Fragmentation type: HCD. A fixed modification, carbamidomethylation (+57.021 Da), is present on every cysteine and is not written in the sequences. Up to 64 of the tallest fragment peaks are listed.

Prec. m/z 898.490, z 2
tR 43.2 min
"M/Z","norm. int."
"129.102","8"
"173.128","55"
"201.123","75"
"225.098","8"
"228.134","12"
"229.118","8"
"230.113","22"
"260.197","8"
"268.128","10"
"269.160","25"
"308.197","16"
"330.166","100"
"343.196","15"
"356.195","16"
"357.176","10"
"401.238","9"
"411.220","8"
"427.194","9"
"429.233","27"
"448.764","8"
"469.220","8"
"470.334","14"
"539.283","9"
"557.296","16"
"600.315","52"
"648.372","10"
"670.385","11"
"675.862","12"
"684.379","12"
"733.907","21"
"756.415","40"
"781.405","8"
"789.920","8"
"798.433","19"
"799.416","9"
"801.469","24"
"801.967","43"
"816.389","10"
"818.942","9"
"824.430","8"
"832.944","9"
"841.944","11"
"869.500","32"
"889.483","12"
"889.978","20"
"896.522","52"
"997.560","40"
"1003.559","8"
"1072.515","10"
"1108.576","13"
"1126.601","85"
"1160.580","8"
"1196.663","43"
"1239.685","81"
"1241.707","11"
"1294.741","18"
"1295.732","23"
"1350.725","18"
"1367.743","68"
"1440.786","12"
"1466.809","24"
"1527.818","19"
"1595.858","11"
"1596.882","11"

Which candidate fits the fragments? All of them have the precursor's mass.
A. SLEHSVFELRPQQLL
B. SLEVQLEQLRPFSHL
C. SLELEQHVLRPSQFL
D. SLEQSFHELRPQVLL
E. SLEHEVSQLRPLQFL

B; SLEVQLEQLRPFSHL. Matching b and y ions: 7 for A, 23 for B, 7 for C, 7 for D and 7 for E.

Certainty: 99%
Fragment assignments: 269.160 is y(2) +HL, 356.195 is y(3) +S, 600.315 is y(5) +PF, 756.415 is y(6) +R, 869.500 is y(7) +L, 997.560 is y(8) +Q, 1126.601 is y(9) +E, 1239.685 is y(10) +L, 1367.743 is y(11) +Q, 684.379 is y(11)^2, 1466.809 is y(12) +V, 733.907 is y(12)^2, 1595.858 is y(13) +E, 798.433 is y(13)^2, 201.123 is b(2) +SL, 330.166 is b(3) +E, 429.233 is b(4) +V, 557.296 is b(5) +Q, 799.416 is b(7) +LE, 1196.663 is b(10) +QLR, 1440.786 is b(12) +PF, 1527.818 is b(13) +S, 832.944 is b(14)^2 +H, 1350.725 is y(11)-NH3, 675.862 is y(11)-NH3^2, 789.920 is y(13)-NH3^2, 411.220 is b(4)-H2O, 539.283 is b(5)-H2O, 781.405 is b(7)-H2O, 824.430 is b(14)-NH3^2, 173.128 is a(2), 401.238 is a(4), 889.483 is parent-H2O^2, 889.978 is parent-NH3^2, 225.098 is internal SH, 228.134 is internal VQ, 229.118 is internal EV, 357.176 is internal EVQ, 469.220 is internal PFSH